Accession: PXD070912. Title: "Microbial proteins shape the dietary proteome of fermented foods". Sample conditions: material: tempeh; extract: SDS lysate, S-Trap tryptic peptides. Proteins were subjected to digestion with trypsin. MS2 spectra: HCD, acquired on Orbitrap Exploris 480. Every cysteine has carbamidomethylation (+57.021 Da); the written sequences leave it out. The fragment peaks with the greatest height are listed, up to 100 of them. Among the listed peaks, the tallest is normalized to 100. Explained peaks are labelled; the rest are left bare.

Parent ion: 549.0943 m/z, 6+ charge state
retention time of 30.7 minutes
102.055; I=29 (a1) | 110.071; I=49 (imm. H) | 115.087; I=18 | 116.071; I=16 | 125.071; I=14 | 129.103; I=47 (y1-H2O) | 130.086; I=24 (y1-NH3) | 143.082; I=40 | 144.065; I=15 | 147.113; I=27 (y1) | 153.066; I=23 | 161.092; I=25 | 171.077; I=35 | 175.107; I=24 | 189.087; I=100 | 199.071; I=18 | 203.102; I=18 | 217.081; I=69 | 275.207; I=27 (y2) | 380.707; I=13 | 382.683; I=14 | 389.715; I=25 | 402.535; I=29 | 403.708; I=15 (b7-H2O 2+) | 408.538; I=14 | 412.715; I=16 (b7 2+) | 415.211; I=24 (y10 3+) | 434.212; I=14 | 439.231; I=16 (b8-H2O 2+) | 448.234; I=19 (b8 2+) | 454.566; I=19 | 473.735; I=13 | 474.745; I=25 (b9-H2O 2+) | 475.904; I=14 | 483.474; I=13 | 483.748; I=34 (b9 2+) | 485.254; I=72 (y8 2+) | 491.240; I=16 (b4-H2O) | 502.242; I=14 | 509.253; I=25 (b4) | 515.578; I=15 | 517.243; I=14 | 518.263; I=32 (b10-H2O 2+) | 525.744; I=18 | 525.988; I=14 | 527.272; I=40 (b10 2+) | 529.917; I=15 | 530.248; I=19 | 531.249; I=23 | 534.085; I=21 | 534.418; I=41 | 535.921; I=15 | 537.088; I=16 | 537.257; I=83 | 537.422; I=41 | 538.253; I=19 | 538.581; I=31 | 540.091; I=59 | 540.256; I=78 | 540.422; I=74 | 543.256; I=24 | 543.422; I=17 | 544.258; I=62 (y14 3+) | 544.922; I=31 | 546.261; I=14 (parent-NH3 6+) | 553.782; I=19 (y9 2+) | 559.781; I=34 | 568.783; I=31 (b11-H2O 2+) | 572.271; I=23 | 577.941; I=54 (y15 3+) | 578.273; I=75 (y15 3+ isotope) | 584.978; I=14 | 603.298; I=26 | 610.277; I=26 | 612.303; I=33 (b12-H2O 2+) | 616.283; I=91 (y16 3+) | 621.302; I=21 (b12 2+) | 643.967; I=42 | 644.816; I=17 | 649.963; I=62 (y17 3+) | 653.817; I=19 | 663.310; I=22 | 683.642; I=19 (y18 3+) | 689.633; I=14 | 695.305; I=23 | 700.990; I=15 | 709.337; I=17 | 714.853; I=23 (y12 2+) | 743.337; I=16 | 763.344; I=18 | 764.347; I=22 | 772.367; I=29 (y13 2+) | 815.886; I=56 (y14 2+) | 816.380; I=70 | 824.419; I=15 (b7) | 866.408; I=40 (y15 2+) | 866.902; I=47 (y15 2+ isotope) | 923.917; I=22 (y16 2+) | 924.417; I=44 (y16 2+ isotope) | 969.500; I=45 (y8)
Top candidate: ENKHTTIAASTSTTDTSDANHHPTTEHEKK
Confidence in the match: 0.99
Close rivals: -
Molecular formula: C134H213N43O54 | Precursor error: -0.7 ppm | Bond coverage: 17 of 29 | Observed mass: 3288.522 Da | Residues whose order the peaks leave open: E1-H4, T5-I7, T11-S12, A19-N20, P23-E28